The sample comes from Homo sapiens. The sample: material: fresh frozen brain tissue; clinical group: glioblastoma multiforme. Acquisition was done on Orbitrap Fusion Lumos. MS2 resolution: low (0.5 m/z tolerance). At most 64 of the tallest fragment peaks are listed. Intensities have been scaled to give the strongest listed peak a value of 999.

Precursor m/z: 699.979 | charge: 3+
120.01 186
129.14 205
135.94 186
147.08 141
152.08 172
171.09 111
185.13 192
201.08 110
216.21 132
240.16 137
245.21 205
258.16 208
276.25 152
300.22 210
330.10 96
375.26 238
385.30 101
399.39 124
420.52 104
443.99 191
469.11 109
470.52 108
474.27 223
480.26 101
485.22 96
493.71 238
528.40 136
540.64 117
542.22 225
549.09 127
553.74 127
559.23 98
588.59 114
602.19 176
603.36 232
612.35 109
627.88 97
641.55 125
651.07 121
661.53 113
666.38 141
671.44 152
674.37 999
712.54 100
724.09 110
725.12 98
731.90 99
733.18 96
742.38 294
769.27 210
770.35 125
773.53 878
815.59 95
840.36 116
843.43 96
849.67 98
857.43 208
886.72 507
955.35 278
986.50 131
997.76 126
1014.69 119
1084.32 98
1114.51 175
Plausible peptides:
1. SQES(+79.97)QEADEQLVAEVVEK (leaning, 65%)
2. S(+79.97)QESQEADEQLVAEVVEK (doubtful, 35%)
Protein match: Transforming acidic coiled-coil-containing protein 1 (TACC1, O75410); Location: 91-108; Protein's organism: Homo sapiens; Neutral mass: 2096.915 Da
Explained peaks (first sequence):
129.14: y1-H2O
147.08: y1
216.21: b2
258.16: y2-H2O
276.25: y2
375.26: y3
443.99: y8++
474.27: y4
493.71: b9-H3PO4++
542.22: b5-H3PO4
603.36: y5
674.37: y6
742.38: b7-H3PO4
769.27: b6
770.35: b6 13C
773.53: y7
840.36: b7
857.43: b8-H3PO4
886.72: y8
955.35: b8
1014.69: y9
1084.32: b9